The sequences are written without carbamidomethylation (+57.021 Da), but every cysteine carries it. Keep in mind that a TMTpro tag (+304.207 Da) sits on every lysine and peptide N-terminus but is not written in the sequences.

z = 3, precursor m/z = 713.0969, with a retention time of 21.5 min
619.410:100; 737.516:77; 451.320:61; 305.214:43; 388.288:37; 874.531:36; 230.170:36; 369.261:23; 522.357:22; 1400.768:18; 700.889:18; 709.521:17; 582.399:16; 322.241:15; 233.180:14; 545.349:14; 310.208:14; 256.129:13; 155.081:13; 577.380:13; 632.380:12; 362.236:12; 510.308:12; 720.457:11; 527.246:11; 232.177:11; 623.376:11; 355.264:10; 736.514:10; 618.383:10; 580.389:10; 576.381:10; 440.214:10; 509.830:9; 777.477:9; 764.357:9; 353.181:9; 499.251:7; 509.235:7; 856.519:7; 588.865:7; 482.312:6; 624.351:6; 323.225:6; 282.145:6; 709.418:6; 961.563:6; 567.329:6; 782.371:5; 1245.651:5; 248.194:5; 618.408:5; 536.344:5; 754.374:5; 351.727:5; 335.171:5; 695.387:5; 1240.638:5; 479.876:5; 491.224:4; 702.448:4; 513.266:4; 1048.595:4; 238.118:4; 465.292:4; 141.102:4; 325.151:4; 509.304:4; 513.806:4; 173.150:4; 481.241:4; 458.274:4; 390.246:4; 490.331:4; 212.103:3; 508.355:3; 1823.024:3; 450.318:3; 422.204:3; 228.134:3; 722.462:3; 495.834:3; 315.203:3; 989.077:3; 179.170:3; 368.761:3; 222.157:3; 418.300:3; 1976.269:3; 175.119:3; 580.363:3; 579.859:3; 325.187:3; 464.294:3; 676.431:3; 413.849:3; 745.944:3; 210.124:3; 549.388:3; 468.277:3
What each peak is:
* 451.320 = y1 +K
* 522.357 = y2 +A
* 619.410 = y3 +P
* 310.208 = y3 2+
* 720.457 = y4 +T
* 777.477 = y5 +G
* 874.531 = y6 +P
* 961.563 = y7 +S
* 1048.595 = y8 +S
* 1400.768 = y12
* 700.889 = y12 2+
* 737.516 = b1 +K
* 369.261 = b1 2+
* 509.830 = b4 2+ +PPS
* 545.349 = b5 2+ +A
* 588.865 = b6 2+ +S
* 632.380 = b7 2+ +S
* 709.418 = b9 2+ +PG
* 702.448 = y4-H2O
* 351.727 = y4-H2O 2+
* 856.519 = y6-H2O
* 536.344 = b5-H2O 2+
* 579.859 = b6-H2O 2+
* 623.376 = b7-H2O 2+
* 709.521 = a1
* 155.081 = int(PG)
* 238.118 = int(PSA-H2O)
* 256.129 = int(PSA)
* 282.145 = int(PPS)
* 353.181 = int(PPSA)
* 440.214 = int(PPSAS)
* 527.246 = int(PPSASS)
* 305.214 = cleaved tag
* 580.363 = b6-H2O 2+ iso1
Matches: {"KPPSASSPGTPAK": "secure, 99%"}
Bond coverage: 10 of 12 | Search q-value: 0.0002

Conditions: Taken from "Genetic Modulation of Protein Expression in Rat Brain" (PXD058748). The analysed material came from Rattus norvegicus. Conditions of this sample: material: whole brain. Proteins were cut into peptides with trypsin. Acquisition: HCD on Orbitrap Fusion.